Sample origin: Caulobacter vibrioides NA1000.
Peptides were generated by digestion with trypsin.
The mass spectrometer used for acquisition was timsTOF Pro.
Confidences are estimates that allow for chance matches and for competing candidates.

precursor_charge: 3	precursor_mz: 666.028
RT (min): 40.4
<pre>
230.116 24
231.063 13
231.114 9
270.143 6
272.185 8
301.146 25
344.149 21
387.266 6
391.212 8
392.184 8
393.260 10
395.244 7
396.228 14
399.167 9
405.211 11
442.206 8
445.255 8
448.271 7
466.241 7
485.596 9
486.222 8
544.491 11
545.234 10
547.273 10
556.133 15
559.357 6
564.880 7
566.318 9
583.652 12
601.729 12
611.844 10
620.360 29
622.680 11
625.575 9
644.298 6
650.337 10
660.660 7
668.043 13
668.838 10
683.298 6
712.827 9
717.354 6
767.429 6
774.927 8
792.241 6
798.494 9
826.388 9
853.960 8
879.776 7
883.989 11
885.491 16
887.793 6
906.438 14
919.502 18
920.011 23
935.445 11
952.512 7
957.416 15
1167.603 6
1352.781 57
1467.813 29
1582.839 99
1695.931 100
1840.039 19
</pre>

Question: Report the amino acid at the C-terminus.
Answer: It is arginine (R).

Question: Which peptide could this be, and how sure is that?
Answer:
1) SAAALDDLPEVERIEVLR 99%

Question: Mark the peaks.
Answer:
1695.931 → y14
1582.839 → y13
1352.781 → y11
1467.813 → y12
620.360 → y10++
301.146 → b4
230.116 → b3
920.011 → y16++ isotope
919.502 → y16++
396.228 → b5-H2O
231.063 → internal DD
883.989 → y15++
393.260 → y6++
611.844 → y10-NH3++
644.298 → b7
387.266 → y3

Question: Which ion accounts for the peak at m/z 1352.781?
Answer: That peak, m/z 1352.781, is y11: the last 11 residues (LPEVERIEVLR), charge 1+.

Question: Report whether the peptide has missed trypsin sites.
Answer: 1; cleavage was missed after R13.